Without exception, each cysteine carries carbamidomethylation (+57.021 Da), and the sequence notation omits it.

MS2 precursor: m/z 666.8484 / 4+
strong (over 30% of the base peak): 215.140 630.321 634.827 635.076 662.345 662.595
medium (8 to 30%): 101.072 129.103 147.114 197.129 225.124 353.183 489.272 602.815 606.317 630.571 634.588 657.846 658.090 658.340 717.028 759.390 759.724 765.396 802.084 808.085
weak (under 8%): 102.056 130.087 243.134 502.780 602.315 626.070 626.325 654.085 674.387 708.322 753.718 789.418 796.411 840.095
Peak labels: imm(Q) = 101.072, a1 = 102.056, y1-18 = 129.103, y1-17 = 130.087, y1 = 147.114, a2 = 215.140, b2-18 = 225.124, b2 = 243.134, b3-18 = 353.183, y12(3+) = 489.272, y20(4+) = 606.317, y21(4+) = 634.588, precursor-18(4+) = 662.345, precursor-17(4+) = 662.595, y5 = 674.387, b19(3+) = 759.390, b19(3+) iso1 = 759.724, y19(3+) = 765.396, y6 = 789.418, y20(3+) = 808.085, b21(3+) = 840.095
First choice: ELQAERQSQEVAGRHRDRELEK, 90%
Modified residues: none | Formula: C108H182N40O39 | Calculated mass: 2663.3488 Da | Mass error: +5.9 ppm | From protein: Cingulin (CGN, Q9P2M7) | Protein positions: 643-664 | Observed mass: 2663.364 Da | Order not fixed by the main ion series: A4-E10, V11-R16, R18-E19, L20-E21

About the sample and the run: Sample origin: Homo sapiens. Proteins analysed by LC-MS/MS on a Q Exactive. Conditions of this sample: method: Q Exactive, LC-MS/MS. Digest: trypsin. Fragmentation: HCD.